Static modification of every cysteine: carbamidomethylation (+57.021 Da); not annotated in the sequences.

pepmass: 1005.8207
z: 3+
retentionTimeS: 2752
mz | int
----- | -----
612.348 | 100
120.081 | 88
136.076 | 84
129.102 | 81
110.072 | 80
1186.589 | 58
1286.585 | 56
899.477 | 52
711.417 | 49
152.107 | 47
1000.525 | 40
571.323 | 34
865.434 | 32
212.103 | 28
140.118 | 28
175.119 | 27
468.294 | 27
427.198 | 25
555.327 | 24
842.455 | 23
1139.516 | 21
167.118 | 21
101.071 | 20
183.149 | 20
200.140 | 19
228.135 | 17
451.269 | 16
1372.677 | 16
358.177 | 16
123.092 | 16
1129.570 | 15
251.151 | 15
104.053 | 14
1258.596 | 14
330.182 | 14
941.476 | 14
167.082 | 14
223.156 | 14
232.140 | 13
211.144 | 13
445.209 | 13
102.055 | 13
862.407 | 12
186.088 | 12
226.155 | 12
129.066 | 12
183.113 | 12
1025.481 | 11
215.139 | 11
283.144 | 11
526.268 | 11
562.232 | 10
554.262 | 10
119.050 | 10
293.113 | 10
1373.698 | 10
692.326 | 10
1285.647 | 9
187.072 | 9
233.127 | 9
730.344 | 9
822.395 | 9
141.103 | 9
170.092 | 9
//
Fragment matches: 175.119 -> y1+, 468.294 -> y3+, 555.327 -> y4+, 612.348 -> y5+, 711.417 -> y6+, 842.455 -> y7+, 899.477 -> y8+, 1000.525 -> y9+, 1129.570 -> y10+, 1186.589 -> y11+, 865.434 -> y16++, 862.407 -> b7+, 1025.481 -> b8+, 1139.516 -> b9+, 1286.585 -> b10+, 692.326 -> b11++, 451.269 -> y3-NH3+, 1258.596 -> a10+, 187.072 -> int. GE, 358.177 -> int. PPY, 445.209 -> int. PPYS, 102.055 -> immonium E, 104.053 -> immonium M, 110.072 -> immonium H, 120.081 -> immonium F, 136.076 -> immonium Y
Sequence: TDTFLFHYNFPPYSVGETGMVGSPK(+68.03)R
ID confidence: 0.99
Alternatives: -
PTMs: crotonylation on K25
Chemical formula: C140H199N33O40S
Precursor error: +4.3 ppm
Backbone bonds with an ion: 15 of 25
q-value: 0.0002
Protein's organism: Escherichia coli
Residues the ladder does not order: T1-H7, P12-V15, P24-K25

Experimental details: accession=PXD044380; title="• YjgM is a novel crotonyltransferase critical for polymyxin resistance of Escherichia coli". This sample is of Escherichia coli origin. The sample: material: whole-cell protein; genotype: wild type; extract: crotonyl-lysine peptide enrichment. Peptides were produced with trypsin as the protease. Measured on Q Exactive (HCD).